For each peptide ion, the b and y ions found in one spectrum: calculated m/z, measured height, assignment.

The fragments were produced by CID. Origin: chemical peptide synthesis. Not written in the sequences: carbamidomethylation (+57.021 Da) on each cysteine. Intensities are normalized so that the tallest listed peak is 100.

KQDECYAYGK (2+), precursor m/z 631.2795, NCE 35
204.134 12 y2
257.161 3 b2
367.198 24 y3
372.188 9 b3
412.666 1 b6++
438.235 14 y4
445.689 2 y7++
448.184 3 b7++
501.230 8 b4
503.203 4 y8++
529.716 2 b8++
558.227 36 b9++
567.232 23 y9++
601.298 47 y5
661.261 4 b5
761.329 21 y6
824.324 10 b6
890.371 27 y7
895.361 26 b7
1005.398 100 y8
1058.425 30 b8
1115.446 22 b9
1133.457 75 y9

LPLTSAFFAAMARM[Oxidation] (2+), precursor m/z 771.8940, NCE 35
322.154 13 y2
324.228 8 b3
393.191 29 y3
407.191 10 y7++
425.276 16 b4
512.308 10 b5
516.244 5 y9++
524.232 57 y4
583.345 25 b6
595.269 71 y5
610.284 3 y11++
666.306 75 y6
689.371 100 b13++
715.352 76 y13++
730.413 30 b7
813.375 79 y7
877.482 14 b8
948.519 16 b9
960.443 86 y8
1019.556 21 b10
1031.480 52 y9
1118.512 63 y10
1150.597 14 b11
1219.560 43 y11
1221.634 19 b12
1332.644 22 y12
1377.735 14 b13

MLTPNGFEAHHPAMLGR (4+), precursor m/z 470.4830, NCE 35
245.132 6 b2
322.681 5 y6++
330.508 1 y9+++
346.180 2 b3
422.545 1 y11+++
459.740 2 y8++
476.265 2 y4
479.567 1 y13+++
495.259 3 y9++
512.236 32 b14+++
545.600 100 y15+++
559.780 7 y10++
583.295 32 y16+++
618.285 2 b11++
644.355 2 y6
661.825 1 y12++
767.850 3 b14++

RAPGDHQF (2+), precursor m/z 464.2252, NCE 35
228.146 3 b2
294.145 8 y2
317.656 8 b6++
350.656 2 y6++
382.220 100 b4
386.175 6 y7++
431.204 5 y3
497.247 11 b5
634.306 37 b6
700.305 6 y6

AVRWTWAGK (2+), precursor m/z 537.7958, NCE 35
171.113 1 b2
204.134 28 y2
257.150 1 b4++
275.171 22 y3
327.214 12 b3
400.714 2 b6++
436.232 1 b7++
452.743 6 y7++
461.251 17 y4
464.743 7 b8++
502.277 5 y8++
513.293 6 b4
562.298 6 y5
614.341 20 b5
748.378 17 y6
800.420 38 b6
871.457 100 b7
904.479 7 y7
928.479 56 b8

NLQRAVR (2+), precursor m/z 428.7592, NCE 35
175.119 67 y1
228.134 11 b2
251.166 2 y4++
256.651 2 b4++
274.187 9 y2
292.169 3 b5++
315.196 10 y5++
341.703 4 b6++
345.224 24 y3
356.193 9 b3
371.738 18 y6++
501.326 4 y4
512.294 14 b4
583.331 15 b5
629.384 8 y5
682.399 100 b6

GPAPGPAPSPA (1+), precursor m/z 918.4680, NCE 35
323.171 4 b4
371.193 2 y4
477.246 1 b6
539.282 6 y6
548.283 13 b7
596.304 3 y7
693.357 100 y8
732.367 14 b9
764.394 13 y9
829.420 3 b10
861.446 2 y10

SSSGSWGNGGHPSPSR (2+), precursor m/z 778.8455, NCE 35
359.204 8 y3
446.236 6 y4
543.289 100 y5
556.231 2 b12++
576.271 2 y11++
592.236 2 b6
648.297 5 y13++
649.258 4 b7
680.347 10 y6
691.813 10 y14++
735.329 13 y15++
737.369 10 y7
763.301 2 b8
794.390 6 y8
908.433 9 y9
965.455 25 y10
1014.402 47 b11
1111.455 2 b12
1151.534 8 y11
1198.487 4 b13
1295.588 3 y13
1382.620 3 y14

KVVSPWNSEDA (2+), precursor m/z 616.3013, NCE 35
205.082 12 y2
228.171 4 b2
256.166 1 b5++
327.239 61 b3
334.124 3 y3
349.205 2 b6++
406.227 2 b7++
414.271 64 b4
421.157 14 y4
449.743 3 b8++
511.324 8 b5
514.264 9 b9++
535.199 25 y5
571.777 55 b10++
697.403 23 b6
721.279 8 y6
811.446 31 b7
818.332 85 y7
898.478 12 b8
905.364 100 y8
1004.432 10 y9
1027.521 42 b9
1103.500 11 y10
1142.548 2 b10

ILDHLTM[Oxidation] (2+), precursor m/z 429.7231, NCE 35
166.053 28 y1
227.175 29 b2
267.101 19 y2
316.639 5 y5++
342.202 5 b3
347.200 1 b6++
373.181 5 y6++
380.185 9 y3
479.261 5 b4
517.244 3 y4
592.345 20 b5
632.271 100 y5
693.393 57 b6
745.355 31 y6